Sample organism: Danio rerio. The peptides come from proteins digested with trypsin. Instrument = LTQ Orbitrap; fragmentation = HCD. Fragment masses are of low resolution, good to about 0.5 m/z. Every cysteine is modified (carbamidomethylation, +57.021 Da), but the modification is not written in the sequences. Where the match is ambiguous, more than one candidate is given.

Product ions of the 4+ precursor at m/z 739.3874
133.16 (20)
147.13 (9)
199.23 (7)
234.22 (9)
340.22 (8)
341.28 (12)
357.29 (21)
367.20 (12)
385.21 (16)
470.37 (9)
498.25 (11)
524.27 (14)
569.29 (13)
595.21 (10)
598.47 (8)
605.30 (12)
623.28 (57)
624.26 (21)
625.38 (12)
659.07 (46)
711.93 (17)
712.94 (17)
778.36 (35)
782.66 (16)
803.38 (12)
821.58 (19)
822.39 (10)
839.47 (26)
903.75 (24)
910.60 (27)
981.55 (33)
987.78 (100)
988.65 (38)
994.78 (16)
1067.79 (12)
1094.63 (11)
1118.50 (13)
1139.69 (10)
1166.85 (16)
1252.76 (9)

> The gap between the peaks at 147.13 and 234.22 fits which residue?
gap=87.09; residue=serine (S); residue mass=87.03

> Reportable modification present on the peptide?
Yes. Modification(s): acetylation on the N-terminus.

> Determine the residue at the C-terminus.
Lysine, i.e. K.

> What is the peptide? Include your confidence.
(ac)-HCIAVPTCPAELLRPIHEIATEAVSK [0.85]

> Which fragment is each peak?
y1	147.13
y2	234.22
b2	340.22
b4	524.27
b5-H2O	605.30
b5	623.28
b5 isotope	624.26
y18+++	659.07
y21+++	778.36
y14++	782.66
b7-H2O	803.38
b7	821.58
b7 isotope	822.39
y15++	839.47
y16++	903.75
b8	981.55
y18++	987.78
y19++	1067.79
y20++	1118.50
y21++	1166.85

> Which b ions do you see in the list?
b2, b4, b5, b7 and b8.

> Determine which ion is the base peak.
The ion y18++ accounts for m/z 987.78: the last 18 residues (PAELLRPIHEIATEAVSK), charge 2+.

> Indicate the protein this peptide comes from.
Vitellogenin 4 precursor (vtg4, A0A8M1NAN4), residues 446 to 471.